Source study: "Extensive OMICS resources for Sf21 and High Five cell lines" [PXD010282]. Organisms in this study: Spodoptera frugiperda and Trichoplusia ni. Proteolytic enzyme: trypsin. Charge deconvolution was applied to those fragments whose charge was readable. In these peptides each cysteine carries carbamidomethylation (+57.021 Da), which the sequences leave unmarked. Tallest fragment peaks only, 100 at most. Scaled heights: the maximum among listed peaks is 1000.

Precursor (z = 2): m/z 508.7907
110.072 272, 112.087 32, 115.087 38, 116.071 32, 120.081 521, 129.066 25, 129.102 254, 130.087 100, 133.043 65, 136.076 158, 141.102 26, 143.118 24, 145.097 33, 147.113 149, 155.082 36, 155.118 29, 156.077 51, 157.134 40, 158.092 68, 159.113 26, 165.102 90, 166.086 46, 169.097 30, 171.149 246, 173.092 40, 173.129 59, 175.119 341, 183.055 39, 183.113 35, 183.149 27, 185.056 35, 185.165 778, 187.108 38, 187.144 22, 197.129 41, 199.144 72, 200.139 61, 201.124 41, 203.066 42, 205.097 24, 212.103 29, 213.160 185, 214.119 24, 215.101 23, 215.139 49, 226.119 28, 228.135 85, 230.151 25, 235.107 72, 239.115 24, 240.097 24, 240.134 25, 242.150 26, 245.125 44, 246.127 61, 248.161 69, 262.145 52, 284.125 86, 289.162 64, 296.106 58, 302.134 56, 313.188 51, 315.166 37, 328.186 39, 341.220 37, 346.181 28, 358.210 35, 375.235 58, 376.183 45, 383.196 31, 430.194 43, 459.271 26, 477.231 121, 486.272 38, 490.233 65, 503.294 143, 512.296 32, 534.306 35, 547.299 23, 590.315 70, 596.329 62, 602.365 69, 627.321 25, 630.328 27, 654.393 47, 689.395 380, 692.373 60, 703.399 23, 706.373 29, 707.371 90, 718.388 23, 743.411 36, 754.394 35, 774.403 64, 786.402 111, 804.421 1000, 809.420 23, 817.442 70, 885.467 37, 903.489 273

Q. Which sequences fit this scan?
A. IVDSVQLSR, 0.99

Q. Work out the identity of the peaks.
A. {"y1": 175.119, "y3": 375.235, "y4": 503.294, "y5": 602.365, "y6": 689.395, "y7": 804.421, "y8": 903.489, "b2": 213.160, "b3": 328.186, "y1-NH3": 158.092, "y2-NH3": 245.125, "y3-NH3": 358.210, "y4-NH3": 486.272, "a2": 185.165, "SV-CO internal": 159.113, "SV-H2O internal": 169.097, "LS-CO internal": 173.129, "LS-H2O internal": 183.113, "DS-H2O internal": 185.056, "SV internal": 187.108, "VQ-CO internal": 200.139, "LS internal": 201.124, "DS internal": 203.066, "VD internal": 215.101, "VQ internal": 228.135, "QL internal": 242.150, "VDS-H2O internal": 284.125, "VDS internal": 302.134, "SVQ internal": 315.166, "VQL internal": 341.220, "DSVQ internal": 430.194, "imm. R-NH3": 112.087}

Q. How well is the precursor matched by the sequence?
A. The m/z should be 508.7904 in theory, so the error is +0.6 ppm.

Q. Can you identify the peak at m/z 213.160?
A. At m/z 213.160 the ion is b2, which denotes the first 2 residues (IV), charge 1+.

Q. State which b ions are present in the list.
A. b2 and b3.

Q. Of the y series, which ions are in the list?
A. y1, y3, y4, y5, y6, y7 and y8.